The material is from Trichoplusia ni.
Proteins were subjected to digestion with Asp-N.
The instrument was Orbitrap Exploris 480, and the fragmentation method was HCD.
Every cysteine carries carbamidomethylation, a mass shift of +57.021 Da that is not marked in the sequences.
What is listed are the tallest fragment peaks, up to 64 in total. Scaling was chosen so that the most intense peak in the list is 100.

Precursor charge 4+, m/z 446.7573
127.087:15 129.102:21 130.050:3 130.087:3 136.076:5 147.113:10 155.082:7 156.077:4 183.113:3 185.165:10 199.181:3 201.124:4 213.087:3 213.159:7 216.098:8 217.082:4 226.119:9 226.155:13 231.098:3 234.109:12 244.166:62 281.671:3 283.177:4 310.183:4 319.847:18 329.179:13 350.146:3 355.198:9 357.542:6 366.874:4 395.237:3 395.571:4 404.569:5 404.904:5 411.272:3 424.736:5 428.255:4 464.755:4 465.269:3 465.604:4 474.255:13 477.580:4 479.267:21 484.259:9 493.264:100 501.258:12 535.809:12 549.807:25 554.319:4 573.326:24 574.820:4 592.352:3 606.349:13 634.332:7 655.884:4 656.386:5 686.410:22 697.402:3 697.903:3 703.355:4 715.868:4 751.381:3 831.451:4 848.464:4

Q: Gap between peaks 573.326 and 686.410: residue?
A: It works out to 113.084, which fits leucine or isoleucine (L/I) (residue mass 113.084).

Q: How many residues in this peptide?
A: It contains 16 residues.

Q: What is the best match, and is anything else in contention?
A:
* GPKKPQPDHILVTEPK (99%)

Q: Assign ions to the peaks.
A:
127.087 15 a_2
129.102 21 y_1-H2O
130.050 3 unassigned
130.087 3 y_1-NH3
136.076 5 unassigned
147.113 10 y_1
155.082 7 b_2
156.077 4 unassigned
183.113 3 internal-VT-H2O
185.165 10 internal-LV-CO
199.181 3 unassigned
201.124 4 internal-VT
213.087 3 internal-PD
213.159 7 internal-LV
216.098 8 unassigned
217.082 4 unassigned
226.119 9 internal-PQ
226.155 13 y_2-H2O
231.098 3 internal-TE
234.109 12 unassigned
244.166 62 y_2
281.671 3 unassigned
283.177 4 b_3
310.183 4 b_6-NH3(2+)
319.847 18 unassigned
329.179 13 b_9(3+)
350.146 3 internal-PDH
355.198 9 y_3-H2O
357.542 6 unassigned
366.874 4 b_10(3+)
395.237 3 unassigned
395.571 4 unassigned
404.569 5 b_11(3+)
404.904 5 b_11(3+) M+1
411.272 3 b_4
424.736 5 b_8(2+)
428.255 4 unassigned
464.755 4 unassigned
465.269 3 unassigned
465.604 4 unassigned
474.255 13 y_4
477.580 4 unassigned
479.267 21 unassigned
484.259 9 b_9-H2O(2+)
493.264 100 b_9(2+)
501.258 12 unassigned
535.809 12 unassigned
549.807 25 b_10(2+)
554.319 4 unassigned
573.326 24 y_5
574.820 4 y_10(2+)
592.352 3 unassigned
606.349 13 b_11(2+)
634.332 7 unassigned
655.884 4 b_12(2+)
656.386 5 b_12(2+) M+1
686.410 22 y_6
697.402 3 b_13-H2O(2+)
697.903 3 b_13-H2O(2+) M+1
703.355 4 unassigned
715.868 4 unassigned
751.381 3 unassigned
831.451 4 unassigned
848.464 4 b_8

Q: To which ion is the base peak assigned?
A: The m/z 493.264 peak is b_9(2+), meaning the first 9 residues (GPKKPQPDH), charge 2+.

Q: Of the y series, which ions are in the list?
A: y1, y2, y4, y5, y6 and y10.

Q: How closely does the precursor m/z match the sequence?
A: Calculation gives m/z 446.7571, hence an error of +0.5 ppm.